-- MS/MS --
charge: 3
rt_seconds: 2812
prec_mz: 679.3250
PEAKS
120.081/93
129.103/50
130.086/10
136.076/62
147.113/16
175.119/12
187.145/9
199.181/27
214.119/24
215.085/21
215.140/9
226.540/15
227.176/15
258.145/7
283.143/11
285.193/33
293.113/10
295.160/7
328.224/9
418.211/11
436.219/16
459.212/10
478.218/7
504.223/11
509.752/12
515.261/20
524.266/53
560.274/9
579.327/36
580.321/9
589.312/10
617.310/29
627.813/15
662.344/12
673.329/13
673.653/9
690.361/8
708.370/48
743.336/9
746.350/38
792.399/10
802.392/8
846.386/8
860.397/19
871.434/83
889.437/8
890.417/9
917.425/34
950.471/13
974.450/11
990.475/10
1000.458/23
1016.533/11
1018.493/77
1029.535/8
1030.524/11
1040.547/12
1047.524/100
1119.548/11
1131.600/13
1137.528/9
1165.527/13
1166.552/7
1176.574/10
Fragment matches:
147.113 → y1 +K
579.327 → y4 +FRE
708.370 → y5 +E
871.434 → y6 +Y
436.219 → y6++
1018.493 → y7 +F
509.752 → y7++
1119.548 → y8 +T
560.274 → y8++
1176.574 → y9 +G
504.223 → b4
617.310 → b5 +I
746.350 → b6 +E
860.397 → b7 +N
917.425 → b8 +G
459.212 → b8++
1165.527 → b10 +TF
129.103 → y1-H2O
130.086 → y1-NH3
258.145 → y2-H2O
690.361 → y5-H2O
1000.458 → b9-H2O
589.312 → a5
673.329 → precursor-H2O+++
673.653 → precursor-NH3+++
293.113 → int. YE
120.081 → immonium F
136.076 → immonium Y
Hits:
1. MRESIENGTFYEFREK (0.99)
Chemical formula: C89H134N24O29S | Calculated mass: 2034.9469 Da | Mass error: +3.1 ppm | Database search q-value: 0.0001 | Source protein: Queuine tRNA-ribosyltransferase (tgt, H9UDC0) | Location: 347-362 | Organism: Fervidobacterium pennivorans | Precursor neutral mass: 2034.953 Da | Stretches of unproven order: M1-S4, F13-E15

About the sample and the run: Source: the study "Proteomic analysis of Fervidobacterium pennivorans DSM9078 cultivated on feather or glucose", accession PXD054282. Source species: Fervidobacterium pennivorans DSM 9078. Experimental condition: strain: DSM 9078; genome: CP003260. The protein sample was treated with trypsin for digestion. Acquisition was done on Orbitrap Exploris 480.